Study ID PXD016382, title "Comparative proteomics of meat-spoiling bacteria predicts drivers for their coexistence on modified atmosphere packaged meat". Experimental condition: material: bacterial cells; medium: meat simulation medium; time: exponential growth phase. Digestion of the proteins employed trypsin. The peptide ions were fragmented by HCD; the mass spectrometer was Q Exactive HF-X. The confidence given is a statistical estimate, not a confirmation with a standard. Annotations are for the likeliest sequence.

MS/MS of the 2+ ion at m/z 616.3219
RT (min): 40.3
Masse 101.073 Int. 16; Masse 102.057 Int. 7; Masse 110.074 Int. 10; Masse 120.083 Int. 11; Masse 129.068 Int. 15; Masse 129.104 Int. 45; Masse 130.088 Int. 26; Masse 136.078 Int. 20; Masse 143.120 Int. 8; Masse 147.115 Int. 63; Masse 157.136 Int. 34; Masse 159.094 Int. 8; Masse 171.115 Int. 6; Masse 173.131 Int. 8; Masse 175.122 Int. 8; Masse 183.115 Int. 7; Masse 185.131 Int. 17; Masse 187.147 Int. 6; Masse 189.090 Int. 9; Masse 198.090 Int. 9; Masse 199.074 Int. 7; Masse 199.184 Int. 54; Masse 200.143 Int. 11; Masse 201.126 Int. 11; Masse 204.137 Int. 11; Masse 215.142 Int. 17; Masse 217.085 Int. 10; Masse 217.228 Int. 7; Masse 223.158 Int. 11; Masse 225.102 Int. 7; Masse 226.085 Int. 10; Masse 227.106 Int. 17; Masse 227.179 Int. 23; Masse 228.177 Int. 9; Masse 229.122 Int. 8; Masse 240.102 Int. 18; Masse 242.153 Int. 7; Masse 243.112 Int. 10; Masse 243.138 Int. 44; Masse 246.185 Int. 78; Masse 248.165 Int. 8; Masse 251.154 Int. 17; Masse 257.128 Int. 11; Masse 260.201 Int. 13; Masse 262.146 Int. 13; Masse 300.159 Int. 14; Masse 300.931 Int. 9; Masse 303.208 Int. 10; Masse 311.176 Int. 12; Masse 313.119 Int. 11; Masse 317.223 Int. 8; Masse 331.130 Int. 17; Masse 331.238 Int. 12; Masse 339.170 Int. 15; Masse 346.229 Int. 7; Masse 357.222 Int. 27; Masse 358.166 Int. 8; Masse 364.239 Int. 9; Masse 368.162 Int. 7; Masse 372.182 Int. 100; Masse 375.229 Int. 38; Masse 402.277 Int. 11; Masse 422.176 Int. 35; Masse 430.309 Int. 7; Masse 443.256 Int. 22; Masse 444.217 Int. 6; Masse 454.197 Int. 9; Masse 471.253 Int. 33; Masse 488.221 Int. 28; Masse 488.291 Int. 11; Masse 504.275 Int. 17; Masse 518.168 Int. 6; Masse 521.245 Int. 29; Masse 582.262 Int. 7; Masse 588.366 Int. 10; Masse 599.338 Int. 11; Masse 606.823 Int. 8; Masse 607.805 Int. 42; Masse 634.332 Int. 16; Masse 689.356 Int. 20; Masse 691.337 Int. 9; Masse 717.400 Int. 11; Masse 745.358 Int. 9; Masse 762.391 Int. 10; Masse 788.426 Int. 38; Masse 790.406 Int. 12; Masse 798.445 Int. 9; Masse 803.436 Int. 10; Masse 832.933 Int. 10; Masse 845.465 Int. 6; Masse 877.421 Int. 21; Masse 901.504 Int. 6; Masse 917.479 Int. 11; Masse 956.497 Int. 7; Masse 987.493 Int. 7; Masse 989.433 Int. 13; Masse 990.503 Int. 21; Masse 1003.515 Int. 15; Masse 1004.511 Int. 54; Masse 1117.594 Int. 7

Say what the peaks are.
mz,ion
101.073,imm. Q
129.104,y1-H2O
130.088,y1-NH3
147.115,y1
189.090,a2
199.074,b2-H2O
217.085,b2
260.201,y2
313.119,b3-H2O
331.130,b3
331.238,y3
444.217,b4
607.805,parent-NH3 2+
689.356,y6
788.426,y7
901.504,y8

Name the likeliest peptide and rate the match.
DTNIVDQDALK (firm)
Probable co-eluting peptide: QNLDQIVC(+57.02)DK [z=2] - b2 243.112, y2 262.146, y3 422.176, y4 521.245, y5 634.332, y6 762.391, y7 877.421, y8 990.503